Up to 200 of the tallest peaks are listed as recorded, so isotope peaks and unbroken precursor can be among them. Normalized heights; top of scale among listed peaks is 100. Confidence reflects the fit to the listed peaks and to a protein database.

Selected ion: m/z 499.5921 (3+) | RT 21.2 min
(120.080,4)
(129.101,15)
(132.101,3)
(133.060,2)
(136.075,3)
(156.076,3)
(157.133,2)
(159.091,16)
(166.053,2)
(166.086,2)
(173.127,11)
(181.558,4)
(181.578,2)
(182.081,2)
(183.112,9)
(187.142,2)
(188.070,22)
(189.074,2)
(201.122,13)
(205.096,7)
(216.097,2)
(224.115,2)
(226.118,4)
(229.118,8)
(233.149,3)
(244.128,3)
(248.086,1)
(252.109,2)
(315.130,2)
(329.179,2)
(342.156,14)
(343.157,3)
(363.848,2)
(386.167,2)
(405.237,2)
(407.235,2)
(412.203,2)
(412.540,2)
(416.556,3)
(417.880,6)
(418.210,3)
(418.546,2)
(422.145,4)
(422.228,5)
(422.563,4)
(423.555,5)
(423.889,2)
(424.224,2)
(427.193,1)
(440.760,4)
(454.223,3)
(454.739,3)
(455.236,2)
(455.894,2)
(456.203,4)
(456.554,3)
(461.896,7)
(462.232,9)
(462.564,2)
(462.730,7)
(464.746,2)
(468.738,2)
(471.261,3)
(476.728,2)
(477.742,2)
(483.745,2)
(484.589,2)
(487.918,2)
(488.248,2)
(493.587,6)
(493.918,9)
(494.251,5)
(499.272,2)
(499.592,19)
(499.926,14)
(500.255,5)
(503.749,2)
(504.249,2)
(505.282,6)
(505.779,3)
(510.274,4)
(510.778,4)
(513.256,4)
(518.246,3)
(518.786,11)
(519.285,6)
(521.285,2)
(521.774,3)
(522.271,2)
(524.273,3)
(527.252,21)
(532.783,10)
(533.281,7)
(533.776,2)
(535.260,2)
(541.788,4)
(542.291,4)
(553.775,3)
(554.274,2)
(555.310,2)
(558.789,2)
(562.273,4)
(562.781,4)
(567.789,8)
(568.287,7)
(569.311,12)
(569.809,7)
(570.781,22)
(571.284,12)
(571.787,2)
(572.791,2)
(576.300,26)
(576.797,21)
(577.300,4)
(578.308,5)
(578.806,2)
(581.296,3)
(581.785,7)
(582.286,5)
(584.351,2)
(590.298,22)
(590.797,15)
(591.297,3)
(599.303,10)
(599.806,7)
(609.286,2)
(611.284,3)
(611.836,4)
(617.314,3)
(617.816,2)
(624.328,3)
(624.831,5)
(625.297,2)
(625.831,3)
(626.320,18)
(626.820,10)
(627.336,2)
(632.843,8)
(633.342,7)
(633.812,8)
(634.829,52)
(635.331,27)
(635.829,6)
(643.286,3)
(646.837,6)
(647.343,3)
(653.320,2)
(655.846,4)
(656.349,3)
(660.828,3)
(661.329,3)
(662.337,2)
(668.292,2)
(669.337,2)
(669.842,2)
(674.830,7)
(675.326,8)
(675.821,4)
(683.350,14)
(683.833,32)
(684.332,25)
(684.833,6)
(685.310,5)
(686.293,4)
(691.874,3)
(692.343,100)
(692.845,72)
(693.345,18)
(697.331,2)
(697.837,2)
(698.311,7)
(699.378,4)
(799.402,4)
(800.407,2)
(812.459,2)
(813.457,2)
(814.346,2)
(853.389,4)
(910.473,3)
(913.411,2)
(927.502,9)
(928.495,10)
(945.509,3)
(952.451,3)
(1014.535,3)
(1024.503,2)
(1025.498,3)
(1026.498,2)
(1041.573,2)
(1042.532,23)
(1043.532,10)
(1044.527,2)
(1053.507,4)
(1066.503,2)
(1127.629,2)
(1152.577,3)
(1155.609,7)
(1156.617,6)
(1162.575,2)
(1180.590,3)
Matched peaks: y11++ = 692.343; y11++ 13C = 692.845; y10++ = 634.829; y11-NH3++ = 683.833; y10++ 13C = 635.331; y11-NH3++ 13C = 684.332; y9++ = 570.781; precursor+++ = 499.592; y10-NH3++ = 626.320; y11++ 13C2 = 693.345; immonium W = 159.091; precursor+++ 13C = 499.926; y2 = 342.156; a2 = 201.122; b10-H2O++ = 569.311; y9++ 13C = 571.284; y10-NH3++ 13C = 626.820; precursor-NH3+++ = 493.918; y11+++ 13C = 462.232; b2 = 229.118; b10 = 1155.609; y11+++ = 461.896; b10-H2O++ 13C = 569.809; y1 = 205.096; y10++ 13C2 = 635.829; precursor-H2O+++ = 493.587; y11-NH3++ 13C2 = 684.833; b11++ = 646.837; b10 13C = 1156.617; precursor-NH3+++ 13C = 494.251; y5 = 685.310; y10+++ = 423.555; b10++ = 578.308; y3 = 456.203; y9-NH3++ = 562.273; DK internal = 244.128; y2 13C = 343.157; b11++ 13C = 647.343; NH-CO internal = 224.115; y8++ = 535.260; b10++ 13C = 578.806; b7 13C = 813.457; b7 = 812.459; NH internal = 252.109; y9++ 13C2 = 571.787; y10+++ 13C = 423.889; b5 = 584.351; b9 = 1041.573; b9++ = 521.285; y7 = 913.411; y6 = 814.346; y10+++ 13C2 = 424.224; y11+++ 13C2 = 462.564
Assignment: IDKARVETQNHW
Conf.: confident
Modified residues: none
Elemental formula: C65H101N21O20
Theoretical neutral mass: 1495.7532 Da
Protein match: Proteasome subunit alpha type-5 (PSMA5, P28066)
Protein's organism: Homo sapiens

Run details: The sample material stems from Homo sapiens. The protease used was chymotrypsin. Peptides were fragmented with HCD and the spectra were recorded on Orbitrap Eclipse.